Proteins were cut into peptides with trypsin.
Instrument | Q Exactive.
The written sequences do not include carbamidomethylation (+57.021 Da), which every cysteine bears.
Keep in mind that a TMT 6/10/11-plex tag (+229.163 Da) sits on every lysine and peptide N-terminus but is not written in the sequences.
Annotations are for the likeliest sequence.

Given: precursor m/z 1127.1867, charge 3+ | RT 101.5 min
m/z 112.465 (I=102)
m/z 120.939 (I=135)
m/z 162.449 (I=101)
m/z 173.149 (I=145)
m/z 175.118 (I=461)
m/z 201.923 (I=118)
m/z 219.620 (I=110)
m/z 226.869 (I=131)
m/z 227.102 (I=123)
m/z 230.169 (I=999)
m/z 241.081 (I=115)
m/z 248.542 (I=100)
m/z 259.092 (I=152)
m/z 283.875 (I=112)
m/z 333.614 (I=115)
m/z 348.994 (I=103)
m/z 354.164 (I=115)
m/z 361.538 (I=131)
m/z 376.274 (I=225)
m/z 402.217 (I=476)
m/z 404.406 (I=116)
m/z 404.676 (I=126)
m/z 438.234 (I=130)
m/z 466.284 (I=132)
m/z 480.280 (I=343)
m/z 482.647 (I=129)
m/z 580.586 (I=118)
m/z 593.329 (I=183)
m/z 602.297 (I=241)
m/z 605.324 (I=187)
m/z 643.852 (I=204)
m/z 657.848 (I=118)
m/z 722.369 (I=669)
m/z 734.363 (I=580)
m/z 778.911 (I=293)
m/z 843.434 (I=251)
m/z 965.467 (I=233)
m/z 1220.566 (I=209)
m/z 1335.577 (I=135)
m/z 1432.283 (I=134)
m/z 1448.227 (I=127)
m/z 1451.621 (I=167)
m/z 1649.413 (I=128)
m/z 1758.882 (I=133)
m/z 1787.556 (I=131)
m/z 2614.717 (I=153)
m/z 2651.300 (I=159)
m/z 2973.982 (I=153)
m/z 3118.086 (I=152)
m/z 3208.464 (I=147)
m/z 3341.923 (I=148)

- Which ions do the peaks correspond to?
  whole tag (230.169), b9++ (722.369), y6 (734.363), b2 (402.217), y1 (175.118), b5++ (480.280), b10++ (778.911), b11++ (843.434), b4 (602.297), b13++ (965.467), y10 (1220.566), y5 (605.324), b7++ (593.329), internal-EE (259.092), y11 (1335.577), internal-PE (227.102), b8++ (657.848), internal-EE-H2O (241.081)

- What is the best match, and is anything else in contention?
  GDAEKPEEELEEDDDEELDETLSER 0.99

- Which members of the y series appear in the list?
  y1, y5, y6, y10 and y11.